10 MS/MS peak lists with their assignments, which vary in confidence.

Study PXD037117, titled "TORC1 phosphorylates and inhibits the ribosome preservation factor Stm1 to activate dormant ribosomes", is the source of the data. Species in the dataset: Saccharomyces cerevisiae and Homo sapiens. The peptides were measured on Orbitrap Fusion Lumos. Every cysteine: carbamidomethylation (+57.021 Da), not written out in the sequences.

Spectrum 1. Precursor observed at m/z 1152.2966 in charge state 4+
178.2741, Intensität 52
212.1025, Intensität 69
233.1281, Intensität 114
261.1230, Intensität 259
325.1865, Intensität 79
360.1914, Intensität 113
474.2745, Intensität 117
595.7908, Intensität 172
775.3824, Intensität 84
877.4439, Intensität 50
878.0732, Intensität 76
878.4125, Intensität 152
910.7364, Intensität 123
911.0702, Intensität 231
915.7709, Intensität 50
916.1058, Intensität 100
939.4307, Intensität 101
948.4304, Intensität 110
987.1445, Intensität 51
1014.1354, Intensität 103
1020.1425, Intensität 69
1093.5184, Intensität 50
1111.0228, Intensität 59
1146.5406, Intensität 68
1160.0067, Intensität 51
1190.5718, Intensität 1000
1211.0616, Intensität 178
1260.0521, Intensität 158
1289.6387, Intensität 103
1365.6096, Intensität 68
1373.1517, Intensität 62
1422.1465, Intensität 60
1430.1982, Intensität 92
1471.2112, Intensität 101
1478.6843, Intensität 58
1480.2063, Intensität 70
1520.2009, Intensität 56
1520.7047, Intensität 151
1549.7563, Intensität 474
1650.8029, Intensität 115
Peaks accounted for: -
Hits: unknown

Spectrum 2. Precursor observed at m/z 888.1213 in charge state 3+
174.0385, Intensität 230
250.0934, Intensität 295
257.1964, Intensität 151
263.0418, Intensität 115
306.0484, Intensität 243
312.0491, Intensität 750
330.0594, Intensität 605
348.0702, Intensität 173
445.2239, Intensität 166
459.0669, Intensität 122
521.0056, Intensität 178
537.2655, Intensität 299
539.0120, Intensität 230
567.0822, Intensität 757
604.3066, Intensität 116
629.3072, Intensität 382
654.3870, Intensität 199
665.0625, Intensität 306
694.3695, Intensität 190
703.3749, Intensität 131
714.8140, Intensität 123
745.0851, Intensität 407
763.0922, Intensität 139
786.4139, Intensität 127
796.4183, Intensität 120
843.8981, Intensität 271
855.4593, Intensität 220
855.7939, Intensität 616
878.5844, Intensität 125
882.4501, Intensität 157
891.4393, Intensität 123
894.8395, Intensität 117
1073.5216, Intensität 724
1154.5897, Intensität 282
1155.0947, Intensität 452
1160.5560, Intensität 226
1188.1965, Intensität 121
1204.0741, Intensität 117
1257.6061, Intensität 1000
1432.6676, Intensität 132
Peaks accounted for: -
Hits: not identified

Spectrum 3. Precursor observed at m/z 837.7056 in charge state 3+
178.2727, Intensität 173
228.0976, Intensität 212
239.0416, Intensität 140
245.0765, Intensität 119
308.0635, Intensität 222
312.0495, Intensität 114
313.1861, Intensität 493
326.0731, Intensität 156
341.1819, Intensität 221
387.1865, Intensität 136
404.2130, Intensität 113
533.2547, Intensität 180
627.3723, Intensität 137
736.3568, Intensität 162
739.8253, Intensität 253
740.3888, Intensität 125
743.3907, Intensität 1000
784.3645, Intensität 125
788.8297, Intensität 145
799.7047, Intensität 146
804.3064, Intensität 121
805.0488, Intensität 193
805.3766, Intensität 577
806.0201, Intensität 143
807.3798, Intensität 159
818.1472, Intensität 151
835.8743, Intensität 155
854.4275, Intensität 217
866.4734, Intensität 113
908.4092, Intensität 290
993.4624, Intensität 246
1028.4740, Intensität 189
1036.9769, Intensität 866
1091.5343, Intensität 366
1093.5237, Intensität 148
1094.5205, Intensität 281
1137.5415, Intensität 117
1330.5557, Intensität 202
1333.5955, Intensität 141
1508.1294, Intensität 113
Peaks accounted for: -
Hits: no confident match

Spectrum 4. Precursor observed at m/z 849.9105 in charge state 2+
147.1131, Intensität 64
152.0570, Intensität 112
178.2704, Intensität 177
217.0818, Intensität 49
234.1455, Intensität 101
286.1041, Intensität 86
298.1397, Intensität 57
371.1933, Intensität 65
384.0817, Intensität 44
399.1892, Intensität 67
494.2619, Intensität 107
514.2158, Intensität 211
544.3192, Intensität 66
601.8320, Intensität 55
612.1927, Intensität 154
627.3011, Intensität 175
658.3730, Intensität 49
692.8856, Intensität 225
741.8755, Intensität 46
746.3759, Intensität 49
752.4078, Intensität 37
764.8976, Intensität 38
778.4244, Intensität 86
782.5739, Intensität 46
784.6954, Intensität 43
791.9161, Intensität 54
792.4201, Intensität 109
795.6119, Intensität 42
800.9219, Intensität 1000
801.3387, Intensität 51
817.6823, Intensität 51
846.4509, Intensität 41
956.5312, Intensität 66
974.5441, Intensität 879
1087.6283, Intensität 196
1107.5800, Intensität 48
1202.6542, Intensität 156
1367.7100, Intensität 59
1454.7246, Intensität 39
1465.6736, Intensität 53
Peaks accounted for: 147.11 [y1]; 217.08 [b2]; 234.15 [y2]; 286.10 [b3-H3PO4]; 384.08 [b3]; 399.19 [b4-H3PO4]; 494.26 [y4]; 514.22 [b5-H3PO4]; 544.32 [y9++]; 601.83 [y10++]; 612.19 [b5]; 627.30 [b6-H3PO4]; 658.37 [y11++]; 692.89 [y12-H3PO4++]; 741.88 [y12++]; 778.42 [y6]; 800.92 [prec-H3PO4++]; 956.53 [y8-H2O]; 974.54 [y8]; 1087.63 [y9]; 1107.58 [b10-H3PO4]; 1202.65 [y10]; 1367.71 [b12-H3PO4]; 1454.72 [b13-H3PO4]; 1465.67 [b12]
Hits:
* TDS(ph)IDIPVRQPYSK: 99%

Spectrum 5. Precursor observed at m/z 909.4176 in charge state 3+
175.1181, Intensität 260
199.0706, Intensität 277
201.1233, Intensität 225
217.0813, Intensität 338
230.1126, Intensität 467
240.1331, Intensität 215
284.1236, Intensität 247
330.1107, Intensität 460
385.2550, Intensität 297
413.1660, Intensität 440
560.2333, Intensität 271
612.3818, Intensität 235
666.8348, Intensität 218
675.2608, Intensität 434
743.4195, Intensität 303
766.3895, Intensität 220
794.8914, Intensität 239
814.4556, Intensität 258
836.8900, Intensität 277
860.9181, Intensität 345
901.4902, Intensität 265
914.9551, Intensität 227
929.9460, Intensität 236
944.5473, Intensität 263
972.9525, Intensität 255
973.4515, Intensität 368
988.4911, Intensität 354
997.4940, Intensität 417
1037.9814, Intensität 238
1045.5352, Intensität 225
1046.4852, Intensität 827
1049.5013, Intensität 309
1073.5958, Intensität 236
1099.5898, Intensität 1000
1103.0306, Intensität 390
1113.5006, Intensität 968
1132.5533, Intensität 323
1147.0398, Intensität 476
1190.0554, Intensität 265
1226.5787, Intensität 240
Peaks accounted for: 175.12 [y1]; 199.07 [b2-H2O]; 201.12 [internal SI]; 217.08 [b2]; 330.11 [b3-H2O]; 385.26 [y3]; 612.38 [y5]; 743.42 [y6]; 814.46 [y7]; 836.89 [y15++]; 901.49 [y8]; 972.95 [y18++]; 973.45 [y18++ 13C]; 997.49 [y19-H3PO4++]; 1037.98 [y19-NH3++]; 1046.49 [y19++]; 1099.59 [y10]; 1103.03 [y20++]; 1190.06 [y22++]
Hits:
* ESMSSIFSNAHGPTT(ph)PTSAMNLPIR: 80%
* ESMSSIFSNAHGPT(ph)TPTSAMNLPIR: 15%

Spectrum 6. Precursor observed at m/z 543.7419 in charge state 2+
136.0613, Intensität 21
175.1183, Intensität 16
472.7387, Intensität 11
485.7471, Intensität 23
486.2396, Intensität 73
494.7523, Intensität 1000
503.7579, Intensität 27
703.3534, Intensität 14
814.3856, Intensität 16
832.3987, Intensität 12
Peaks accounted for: -
Hits: unknown

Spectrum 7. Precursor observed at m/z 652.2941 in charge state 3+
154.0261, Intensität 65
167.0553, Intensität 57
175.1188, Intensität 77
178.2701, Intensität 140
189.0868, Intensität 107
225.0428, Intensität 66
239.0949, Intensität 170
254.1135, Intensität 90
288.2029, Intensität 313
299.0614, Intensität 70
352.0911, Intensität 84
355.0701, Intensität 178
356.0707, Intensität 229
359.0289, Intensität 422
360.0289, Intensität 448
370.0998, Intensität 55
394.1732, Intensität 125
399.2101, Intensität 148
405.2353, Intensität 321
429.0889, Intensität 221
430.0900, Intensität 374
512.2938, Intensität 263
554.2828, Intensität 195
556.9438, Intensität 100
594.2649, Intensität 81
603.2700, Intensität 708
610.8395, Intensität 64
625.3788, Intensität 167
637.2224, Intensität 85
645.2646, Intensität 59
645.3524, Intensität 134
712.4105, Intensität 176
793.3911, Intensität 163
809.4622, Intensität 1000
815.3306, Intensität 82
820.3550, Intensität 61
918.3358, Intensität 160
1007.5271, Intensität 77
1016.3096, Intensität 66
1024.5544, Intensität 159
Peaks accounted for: 175.12 [y1]; 189.09 [b2]; 352.09 [b3-H2O]; 370.10 [b3]; 399.21 [y3]; 405.24 [y7++]; 512.29 [y4]; 610.84 [y11++]; 625.38 [y5]; 637.22 [b6-H3PO4]; 645.35 [y12-H3PO4++]; 712.41 [y6]; 793.39 [y14++]; 809.46 [y7]; 1007.53 [y9-NH3]; 1024.55 [y9]
Hits:
* STT(ph)PTS(ph)PVSQPSIISHR: 75%
* S(ph)TTPTS(ph)PVSQPSIISHR: 15%

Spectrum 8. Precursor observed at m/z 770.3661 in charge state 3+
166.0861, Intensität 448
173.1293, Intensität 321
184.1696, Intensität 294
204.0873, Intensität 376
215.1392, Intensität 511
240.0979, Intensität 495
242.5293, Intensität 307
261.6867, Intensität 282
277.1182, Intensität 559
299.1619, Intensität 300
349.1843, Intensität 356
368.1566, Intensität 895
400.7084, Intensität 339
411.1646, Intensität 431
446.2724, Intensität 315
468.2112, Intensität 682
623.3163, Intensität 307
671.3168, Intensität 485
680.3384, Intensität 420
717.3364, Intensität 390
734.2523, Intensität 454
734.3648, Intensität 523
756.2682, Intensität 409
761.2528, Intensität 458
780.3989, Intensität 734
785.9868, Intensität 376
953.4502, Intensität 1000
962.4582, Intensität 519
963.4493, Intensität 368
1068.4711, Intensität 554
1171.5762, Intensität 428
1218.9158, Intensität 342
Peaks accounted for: -
Hits: no confident match

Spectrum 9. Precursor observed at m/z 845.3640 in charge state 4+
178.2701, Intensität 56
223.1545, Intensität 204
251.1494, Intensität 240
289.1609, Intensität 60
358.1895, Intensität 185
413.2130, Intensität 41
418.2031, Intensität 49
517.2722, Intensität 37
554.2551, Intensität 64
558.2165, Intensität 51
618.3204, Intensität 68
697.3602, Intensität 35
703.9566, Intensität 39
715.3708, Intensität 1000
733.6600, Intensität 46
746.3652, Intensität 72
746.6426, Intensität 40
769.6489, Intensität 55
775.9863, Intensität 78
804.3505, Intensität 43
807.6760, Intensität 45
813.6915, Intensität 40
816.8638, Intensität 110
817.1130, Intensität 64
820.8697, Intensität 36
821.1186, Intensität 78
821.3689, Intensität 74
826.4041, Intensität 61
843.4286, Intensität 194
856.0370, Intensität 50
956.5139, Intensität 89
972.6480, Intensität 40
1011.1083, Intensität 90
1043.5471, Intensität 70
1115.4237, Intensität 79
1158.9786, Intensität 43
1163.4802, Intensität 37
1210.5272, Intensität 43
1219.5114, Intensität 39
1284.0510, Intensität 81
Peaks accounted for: -
Hits: unknown

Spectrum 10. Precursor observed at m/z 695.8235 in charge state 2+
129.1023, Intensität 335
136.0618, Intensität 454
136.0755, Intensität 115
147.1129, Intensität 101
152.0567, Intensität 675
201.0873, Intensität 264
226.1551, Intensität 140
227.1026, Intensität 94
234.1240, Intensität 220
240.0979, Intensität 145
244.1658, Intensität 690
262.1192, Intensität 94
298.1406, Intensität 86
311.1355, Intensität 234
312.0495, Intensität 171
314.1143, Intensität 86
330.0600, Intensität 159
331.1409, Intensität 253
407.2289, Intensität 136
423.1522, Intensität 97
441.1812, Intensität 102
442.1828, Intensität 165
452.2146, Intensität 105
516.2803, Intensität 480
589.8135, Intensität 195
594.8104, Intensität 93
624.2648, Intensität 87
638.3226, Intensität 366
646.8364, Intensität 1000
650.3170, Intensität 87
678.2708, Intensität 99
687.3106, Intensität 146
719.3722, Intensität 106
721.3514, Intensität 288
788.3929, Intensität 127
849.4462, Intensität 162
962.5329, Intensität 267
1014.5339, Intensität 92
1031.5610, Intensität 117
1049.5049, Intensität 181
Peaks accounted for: 129.10 [y1-H2O]; 136.08 [immonium Y]; 147.11 [y1]; 226.16 [y2-H2O]; 234.12 [a2]; 244.17 [y2]; 262.12 [b2]; 331.14 [b3-H3PO4]; 407.23 [y3]; 516.28 [y9-H3PO4++]; 589.81 [y10-H3PO4++]; 646.84 [prec-H3PO4++]; 650.32 [y5]; 687.31 [prec-NH3++]; 721.35 [y6]; 849.45 [y7]; 962.53 [y8]; 1031.56 [y9-H3PO4]; 1049.50 [b9-H3PO4]
Hits:
* NFS(ph)LKANEYPK: 99%